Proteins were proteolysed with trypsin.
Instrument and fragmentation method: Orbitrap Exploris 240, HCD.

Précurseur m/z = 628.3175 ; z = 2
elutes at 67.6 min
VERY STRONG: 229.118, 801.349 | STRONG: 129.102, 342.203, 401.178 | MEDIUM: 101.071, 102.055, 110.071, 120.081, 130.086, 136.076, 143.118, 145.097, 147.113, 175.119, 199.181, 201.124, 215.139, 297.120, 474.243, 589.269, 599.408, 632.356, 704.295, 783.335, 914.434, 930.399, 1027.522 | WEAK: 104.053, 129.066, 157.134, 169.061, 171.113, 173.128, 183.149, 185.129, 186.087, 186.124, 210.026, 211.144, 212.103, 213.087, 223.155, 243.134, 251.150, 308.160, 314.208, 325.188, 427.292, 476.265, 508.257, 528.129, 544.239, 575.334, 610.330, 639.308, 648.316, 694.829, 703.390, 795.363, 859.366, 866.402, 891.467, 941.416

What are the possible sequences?
VEIIPN(+0.98)DQGNR (prob. 0.99)

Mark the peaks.
- y1+ +R, 175.119
- y4+ +QGN, 474.243
- y5+ +D, 589.269
- y6+ +N(+0.98), 704.295
- y7+ +P, 801.349
- y7++, 401.178
- y8+ +I, 914.434
- y9+ +I, 1027.522
- b2+ +VE, 229.118
- b3+ +I, 342.203
- y7-H2O+, 783.335
- a2+, 201.124
- a3+, 314.208
- IP-CO internal, 183.149
- QG internal, 186.087
- IP internal, 211.144
- PN(+0.98) internal, 213.087
- EI-CO internal, 215.139
- EI internal, 243.134
- imm(Q), 101.071
- imm(E), 102.055

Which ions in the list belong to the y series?
y1, y4, y5, y6, y7, y8 and y9.

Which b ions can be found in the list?
b2 and b3.

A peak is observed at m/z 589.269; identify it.
m/z: 589.269 | Ion: y5+ | Description: the last 5 residues (DQGNR), charge 1+

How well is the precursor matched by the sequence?
That is an error of 0.0 ppm, since the calculated m/z is 628.3175.